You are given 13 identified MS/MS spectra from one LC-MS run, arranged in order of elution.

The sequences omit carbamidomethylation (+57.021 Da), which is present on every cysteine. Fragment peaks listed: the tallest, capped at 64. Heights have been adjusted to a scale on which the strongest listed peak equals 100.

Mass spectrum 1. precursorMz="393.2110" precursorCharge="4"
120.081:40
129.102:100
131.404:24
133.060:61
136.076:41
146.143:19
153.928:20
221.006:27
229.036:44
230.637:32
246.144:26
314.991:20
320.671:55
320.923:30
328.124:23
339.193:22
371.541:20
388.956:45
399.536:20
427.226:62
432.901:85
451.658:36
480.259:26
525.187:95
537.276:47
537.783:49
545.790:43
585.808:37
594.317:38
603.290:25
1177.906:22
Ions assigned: 133.060 (y1), 246.144 (y2), 480.259 (y4), 545.790 (b9^2), 594.317 (b10^2), 603.290 (b5-NH3), 537.276 (b9-NH3^2), 585.808 (b10-NH3^2), 388.956 (precursor-NH3^4), 136.076 (imm(Y))
Assignment: KRGYDVTRNPHLN, 0.90
Theoretical neutral mass: 1568.8172 Da; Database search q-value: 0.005; Organism: Homo sapiens

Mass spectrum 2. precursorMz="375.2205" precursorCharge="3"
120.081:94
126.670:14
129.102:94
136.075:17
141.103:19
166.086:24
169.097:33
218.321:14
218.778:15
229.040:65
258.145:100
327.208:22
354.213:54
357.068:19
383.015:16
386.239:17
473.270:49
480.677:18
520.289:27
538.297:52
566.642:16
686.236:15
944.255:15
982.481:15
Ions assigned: 258.145 (y3), 386.239 (y4), 473.270 (y5), 354.213 (b4), 538.297 (b6), 169.097 (b4-NH3^2), 520.289 (b6-H2O)
Assignment: KPAGPSISKPAA, 0.90
Theoretical neutral mass: 1122.6397 Da; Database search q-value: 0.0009; Organism: Homo sapiens

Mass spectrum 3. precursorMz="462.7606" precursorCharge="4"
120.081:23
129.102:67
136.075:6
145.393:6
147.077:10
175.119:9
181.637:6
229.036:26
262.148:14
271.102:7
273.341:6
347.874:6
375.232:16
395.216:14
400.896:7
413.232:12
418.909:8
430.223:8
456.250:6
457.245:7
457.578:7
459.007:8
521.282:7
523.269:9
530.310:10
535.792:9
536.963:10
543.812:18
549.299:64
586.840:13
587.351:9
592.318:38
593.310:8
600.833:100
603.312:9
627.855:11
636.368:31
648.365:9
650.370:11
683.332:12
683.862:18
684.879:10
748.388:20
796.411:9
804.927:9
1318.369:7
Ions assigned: 175.119 (y1), 262.148 (y2), 375.232 (y3), 549.299 (y5), 648.365 (y6), 543.812 (b9^2), 600.833 (b10^2), 400.896 (b10^3), 650.370 (b11^2), 592.318 (b10-NH3^2), 684.879 (b12-H2O^2), 120.081 (imm(F))
Assignment: KERAQRFGLNVSSISR, 0.90
Theoretical neutral mass: 1847.0126 Da; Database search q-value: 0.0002; Organism: Homo sapiens

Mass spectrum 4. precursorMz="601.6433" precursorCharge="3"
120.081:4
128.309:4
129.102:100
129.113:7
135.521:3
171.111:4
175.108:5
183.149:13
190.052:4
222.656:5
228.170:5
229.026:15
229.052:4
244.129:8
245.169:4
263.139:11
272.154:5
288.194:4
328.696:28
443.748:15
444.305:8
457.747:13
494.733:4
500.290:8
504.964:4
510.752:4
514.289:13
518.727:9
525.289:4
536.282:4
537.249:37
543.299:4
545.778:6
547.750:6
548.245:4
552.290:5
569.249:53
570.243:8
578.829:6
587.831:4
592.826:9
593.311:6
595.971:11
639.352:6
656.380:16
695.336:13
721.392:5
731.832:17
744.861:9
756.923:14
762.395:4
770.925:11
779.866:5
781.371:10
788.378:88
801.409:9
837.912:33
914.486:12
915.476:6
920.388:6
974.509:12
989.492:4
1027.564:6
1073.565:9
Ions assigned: 444.305 (y3), 222.656 (y3^2), 656.380 (y5), 328.696 (y5^2), 915.476 (y8), 695.336 (y12^2), 744.861 (y13^2), 788.378 (y14^2), 837.912 (y15^2), 228.170 (b2), 639.352 (y5-NH3), 779.866 (y14-NH3^2), 595.971 (precursor-NH3^3), 525.289 (int PDRR), 129.113 (imm(R))
Assignment: KVSVNSLCSGDPDRRL, 0.90
Theoretical neutral mass: 1801.9105 Da; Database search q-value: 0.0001; Organism: Homo sapiens
Another precursor seems to contribute: KVCARGEIIGV (2+, m/z 601.34): 175.108 (y2), 288.194 (y3), 914.486 (b8), 974.509 (y9), 1027.564 (b9)

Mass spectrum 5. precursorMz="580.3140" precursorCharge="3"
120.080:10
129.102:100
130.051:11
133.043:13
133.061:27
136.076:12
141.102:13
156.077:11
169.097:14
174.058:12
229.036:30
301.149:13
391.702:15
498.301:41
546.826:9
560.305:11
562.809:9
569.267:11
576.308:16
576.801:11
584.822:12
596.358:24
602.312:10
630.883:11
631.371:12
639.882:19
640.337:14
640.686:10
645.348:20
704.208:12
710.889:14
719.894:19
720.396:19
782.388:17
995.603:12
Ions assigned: 133.061 (y1), 301.149 (y3), 995.603 (b9), 498.301 (b9^2), 546.826 (b10^2), 596.358 (b11^2), 639.882 (b12^2), 719.894 (b13^2), 640.337 (y12-H2O^2), 630.883 (b12-H2O^2), 631.371 (b12-NH3^2), 710.889 (b13-H2O^2), 133.043 (imm(C(cam))), 720.396 (b13^2 M+1)
Assignment: KALELRGVQPVSCPAN, 0.90
Theoretical neutral mass: 1737.9196 Da; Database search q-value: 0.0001; Organism: Homo sapiens

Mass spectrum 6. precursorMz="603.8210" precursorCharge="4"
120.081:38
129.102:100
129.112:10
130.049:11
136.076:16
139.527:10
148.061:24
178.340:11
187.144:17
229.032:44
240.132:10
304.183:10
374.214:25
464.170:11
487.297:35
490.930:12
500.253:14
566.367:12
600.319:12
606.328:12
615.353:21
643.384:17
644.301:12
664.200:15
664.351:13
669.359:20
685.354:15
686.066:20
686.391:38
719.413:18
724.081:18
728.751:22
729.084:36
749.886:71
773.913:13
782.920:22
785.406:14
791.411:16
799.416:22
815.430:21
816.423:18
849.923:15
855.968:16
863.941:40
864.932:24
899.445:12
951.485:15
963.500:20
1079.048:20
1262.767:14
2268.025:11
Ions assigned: 374.214 (y3), 487.297 (y4), 615.353 (y5), 686.391 (y6), 815.430 (y7), 644.301 (b5), 685.354 (b11^2), 749.886 (b12^2), 500.253 (b12^3), 799.416 (b13^2), 863.941 (b14^2), 899.445 (b15^2), 963.500 (b16^2), 130.049 (y1-NH3), 669.359 (y6-NH3), 129.112 (imm(R))
Assignment: KREDDEKRIQAEVEAQLARQ, 0.90
Theoretical neutral mass: 2411.2517 Da; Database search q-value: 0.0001; Organism: Homo sapiens

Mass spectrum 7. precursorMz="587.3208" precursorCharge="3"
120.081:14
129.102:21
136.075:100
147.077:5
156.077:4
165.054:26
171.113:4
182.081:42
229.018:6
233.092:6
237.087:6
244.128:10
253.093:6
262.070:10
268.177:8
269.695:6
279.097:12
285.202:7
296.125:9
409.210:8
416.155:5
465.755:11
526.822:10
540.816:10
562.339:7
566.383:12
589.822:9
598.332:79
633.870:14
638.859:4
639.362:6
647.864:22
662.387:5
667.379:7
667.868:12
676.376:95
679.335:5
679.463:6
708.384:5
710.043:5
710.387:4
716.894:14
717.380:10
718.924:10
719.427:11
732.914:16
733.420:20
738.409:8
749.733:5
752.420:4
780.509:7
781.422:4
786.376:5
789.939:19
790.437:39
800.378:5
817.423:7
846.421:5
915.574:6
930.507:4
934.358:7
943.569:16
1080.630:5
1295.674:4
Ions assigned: 182.081 (y1), 296.125 (y2), 409.210 (y3), 285.202 (b2), 566.383 (b5), 679.463 (b6), 780.509 (b7), 943.569 (b8), 1080.630 (b9), 540.816 (b9^2), 598.332 (b10^2), 647.864 (b11^2), 676.376 (b12^2), 732.914 (b13^2), 789.939 (b14^2), 279.097 (y2-NH3), 268.177 (b2-NH3), 589.822 (b10-NH3^2), 638.859 (b11-H2O^2), 639.362 (b11-NH3^2), 667.379 (b12-H2O^2), 667.868 (b12-NH3^2), 781.422 (b14-NH3^2), 915.574 (a8), 171.113 (int GL), 253.093 (int HD), 416.155 (int YHD), 136.075 (imm(Y)), 733.420 (b13^2 M+1)
Assignment: KRPAILTYHDVGLNY, 0.99
Theoretical neutral mass: 1758.9417 Da; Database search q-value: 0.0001; Organism: Homo sapiens

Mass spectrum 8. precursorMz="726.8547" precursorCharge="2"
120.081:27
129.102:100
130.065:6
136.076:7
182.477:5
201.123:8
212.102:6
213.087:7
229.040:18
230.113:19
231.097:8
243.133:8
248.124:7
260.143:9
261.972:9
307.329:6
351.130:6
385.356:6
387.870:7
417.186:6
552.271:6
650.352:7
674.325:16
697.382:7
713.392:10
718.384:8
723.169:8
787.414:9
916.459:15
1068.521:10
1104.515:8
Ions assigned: 248.124 (y2), 260.143 (b2), 674.325 (b5), 787.414 (b6), 916.459 (b7), 230.113 (y2-H2O), 231.097 (y2-NH3)
Assignment: KMWEVLESTTQT, 0.90
Theoretical neutral mass: 1451.6966 Da; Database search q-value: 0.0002; Organism: Homo sapiens

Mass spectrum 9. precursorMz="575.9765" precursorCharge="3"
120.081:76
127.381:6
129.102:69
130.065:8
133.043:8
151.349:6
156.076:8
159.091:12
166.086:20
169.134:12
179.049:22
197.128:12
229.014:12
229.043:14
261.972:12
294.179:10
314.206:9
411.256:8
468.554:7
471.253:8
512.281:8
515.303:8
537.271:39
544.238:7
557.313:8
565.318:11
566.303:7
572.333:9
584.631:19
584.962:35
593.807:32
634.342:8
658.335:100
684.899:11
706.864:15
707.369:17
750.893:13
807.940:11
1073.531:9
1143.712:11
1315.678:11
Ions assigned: 314.206 (y3), 411.256 (y4), 1073.531 (b9), 537.271 (b9^2), 593.807 (b10^2), 1315.678 (b11), 658.335 (b11^2), 706.864 (b12^2), 471.253 (b8-NH3^2), 294.179 (int PPV), 159.091 (imm(W)), 707.369 (b12^2 M+1)
Assignment: KRWIGSETDLEPPVV, 0.90
Theoretical neutral mass: 1724.9097 Da; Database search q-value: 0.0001; Organism: Homo sapiens

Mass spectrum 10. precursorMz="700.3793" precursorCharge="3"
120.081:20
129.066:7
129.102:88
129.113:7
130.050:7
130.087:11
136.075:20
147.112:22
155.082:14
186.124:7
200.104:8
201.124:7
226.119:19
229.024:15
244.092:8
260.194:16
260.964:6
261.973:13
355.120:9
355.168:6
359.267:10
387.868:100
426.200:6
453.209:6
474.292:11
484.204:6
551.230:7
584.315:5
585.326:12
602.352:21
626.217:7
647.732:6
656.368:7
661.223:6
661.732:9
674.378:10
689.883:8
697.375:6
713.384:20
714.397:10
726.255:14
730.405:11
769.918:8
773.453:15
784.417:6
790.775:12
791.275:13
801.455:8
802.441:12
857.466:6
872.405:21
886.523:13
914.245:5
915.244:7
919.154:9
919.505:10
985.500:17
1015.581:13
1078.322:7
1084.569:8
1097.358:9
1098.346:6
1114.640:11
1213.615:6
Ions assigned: 674.378 (y6), 773.453 (y7), 886.523 (y8), 1015.581 (y9), 1114.640 (y10), 714.397 (y13^2), 872.405 (b8), 985.500 (b9), 1084.569 (b10), 1213.615 (b11), 713.384 (b13^2), 656.368 (y6-H2O), 769.918 (y14-H2O^2)
Assignment: KEEVGEEAIVELVENGKKV, 0.90
Theoretical neutral mass: 2098.1158 Da; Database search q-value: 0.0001; Organism: Homo sapiens

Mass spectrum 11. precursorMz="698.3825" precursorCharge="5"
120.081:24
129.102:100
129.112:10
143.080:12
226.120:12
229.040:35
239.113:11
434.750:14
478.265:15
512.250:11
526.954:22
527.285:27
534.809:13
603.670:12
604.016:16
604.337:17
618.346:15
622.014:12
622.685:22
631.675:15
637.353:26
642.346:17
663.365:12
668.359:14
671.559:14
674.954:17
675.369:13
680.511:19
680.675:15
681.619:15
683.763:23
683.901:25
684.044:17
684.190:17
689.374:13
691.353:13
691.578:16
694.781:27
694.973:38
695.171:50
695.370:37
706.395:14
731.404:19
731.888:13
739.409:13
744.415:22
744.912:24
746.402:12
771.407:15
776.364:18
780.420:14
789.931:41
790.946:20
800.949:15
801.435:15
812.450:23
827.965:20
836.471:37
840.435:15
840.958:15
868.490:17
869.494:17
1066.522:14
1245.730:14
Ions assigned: 618.346 (y6), 868.490 (y8), 434.750 (y8^2), 478.265 (y9^2), 534.809 (y10^2), 663.365 (y13^2), 789.931 (y16^2), 526.954 (y16^3), 840.435 (y17^2), 744.415 (b13^2), 800.949 (b14^2), 836.471 (b15^2), 603.670 (b16^3), 637.353 (b17^3), 226.120 (b2-NH3), 827.965 (b15-NH3^2), 694.781 (precursor-H2O^5), 694.973 (precursor-NH3^5), 527.285 (y16^3 M+1), 695.171 (precursor-NH3^5 M+1), 695.370 (precursor-NH3^5 M+2), 744.912 (b13^2 M+1), 869.494 (y8 M+1)
Assignment: KNSPLVSRLTLYDIAHTPGVAADLSHIETKAAV, 0.90
Theoretical neutral mass: 3486.8835 Da; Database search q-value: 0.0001; Organism: Homo sapiens

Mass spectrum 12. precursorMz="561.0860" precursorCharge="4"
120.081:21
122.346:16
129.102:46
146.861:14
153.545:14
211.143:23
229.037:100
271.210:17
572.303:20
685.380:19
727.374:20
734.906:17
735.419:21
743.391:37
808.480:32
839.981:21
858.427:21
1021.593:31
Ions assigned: 743.391 (y6), 858.427 (y7), 572.303 (y10^2), 685.380 (y12^2), 734.906 (y13^2), 839.981 (y15^2), 211.143 (b2-NH3), 120.081 (imm(F))
Assignment: KVVVHPLVLLSVVDHFNRIG, 0.90
Theoretical neutral mass: 2240.3157 Da; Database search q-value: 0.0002; Organism: Homo sapiens

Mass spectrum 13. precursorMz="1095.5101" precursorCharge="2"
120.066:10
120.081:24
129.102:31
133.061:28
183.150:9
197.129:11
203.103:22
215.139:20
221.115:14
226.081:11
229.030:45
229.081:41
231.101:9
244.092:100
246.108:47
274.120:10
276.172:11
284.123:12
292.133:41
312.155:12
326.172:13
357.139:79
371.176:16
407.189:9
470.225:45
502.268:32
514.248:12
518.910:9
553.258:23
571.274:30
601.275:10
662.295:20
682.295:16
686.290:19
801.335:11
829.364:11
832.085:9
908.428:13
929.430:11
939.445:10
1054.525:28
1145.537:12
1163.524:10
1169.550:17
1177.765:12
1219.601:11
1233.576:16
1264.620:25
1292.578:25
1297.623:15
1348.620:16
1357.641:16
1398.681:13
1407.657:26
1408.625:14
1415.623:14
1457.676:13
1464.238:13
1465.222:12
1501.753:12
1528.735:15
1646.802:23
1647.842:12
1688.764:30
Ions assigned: 292.133 (y2), 502.268 (y4), 662.295 (y5), 1264.620 (y10), 1646.802 (y14), 1415.623 (b13), 1528.735 (b14), 1688.764 (b15), 274.120 (y2-H2O), 120.081 (imm(F))
Assignment: [Acetyl]-ASLDDPGEVREGFLCPLCL, 0.90
Theoretical neutral mass: 2189.0133 Da; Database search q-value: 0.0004; Organism: Homo sapiens

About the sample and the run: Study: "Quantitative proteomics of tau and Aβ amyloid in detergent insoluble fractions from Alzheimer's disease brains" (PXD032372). Sample species: Homo sapiens. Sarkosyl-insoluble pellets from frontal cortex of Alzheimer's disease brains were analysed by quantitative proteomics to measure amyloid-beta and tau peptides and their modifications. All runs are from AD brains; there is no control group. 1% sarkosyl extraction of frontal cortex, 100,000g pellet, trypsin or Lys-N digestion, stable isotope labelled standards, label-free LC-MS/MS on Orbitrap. Experimental condition: material: frontal cortex; clinical group: Alzheimer's disease. The digestion used Lys-N. MS2 spectra: HCD, acquired on Orbitrap Eclipse.